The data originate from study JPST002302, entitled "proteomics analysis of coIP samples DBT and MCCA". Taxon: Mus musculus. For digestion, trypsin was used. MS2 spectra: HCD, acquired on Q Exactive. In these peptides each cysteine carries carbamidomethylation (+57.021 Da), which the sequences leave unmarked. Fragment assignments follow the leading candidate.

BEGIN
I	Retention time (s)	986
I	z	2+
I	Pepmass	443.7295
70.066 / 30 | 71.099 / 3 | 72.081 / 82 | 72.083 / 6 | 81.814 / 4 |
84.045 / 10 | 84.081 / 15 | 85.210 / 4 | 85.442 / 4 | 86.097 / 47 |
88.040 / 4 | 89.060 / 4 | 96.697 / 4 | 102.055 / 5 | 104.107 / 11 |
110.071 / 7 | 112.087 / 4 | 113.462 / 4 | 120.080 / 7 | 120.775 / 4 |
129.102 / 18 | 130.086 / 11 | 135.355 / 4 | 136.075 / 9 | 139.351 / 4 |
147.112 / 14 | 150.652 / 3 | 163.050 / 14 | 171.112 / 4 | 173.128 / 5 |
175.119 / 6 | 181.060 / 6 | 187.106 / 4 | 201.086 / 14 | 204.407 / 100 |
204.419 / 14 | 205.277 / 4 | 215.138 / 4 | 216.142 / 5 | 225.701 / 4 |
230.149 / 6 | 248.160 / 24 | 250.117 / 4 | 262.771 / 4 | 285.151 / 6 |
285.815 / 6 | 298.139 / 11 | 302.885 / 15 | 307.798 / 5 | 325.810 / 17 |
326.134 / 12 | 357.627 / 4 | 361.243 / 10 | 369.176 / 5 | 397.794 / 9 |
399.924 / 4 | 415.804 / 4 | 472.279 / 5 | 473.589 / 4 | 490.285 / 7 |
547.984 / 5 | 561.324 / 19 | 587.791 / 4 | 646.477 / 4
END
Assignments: y1 +K (147.112); y2 +T (248.160); y3 +I (361.243); y4 +E (490.285); y5 +A (561.324); b3 +(-17.03)-QDV (326.134); y1-H2O (129.102); y1-NH3 (130.086); y2-H2O (230.149); y4-H2O (472.279); a1 (84.045); a3 (298.139); imm V (72.081); imm K-NH3 (84.081); imm L/I (86.097); imm D (88.040); imm E (102.055)
Peptide: (-17.03)-QDVAEITK, probability 99%
Modified residues: cyclisation to pyroglutamate on the N-terminus; Molecular formula: C38H63N9O15; Error: +0.1 ppm; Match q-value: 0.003; Neutral mass: 885.444 Da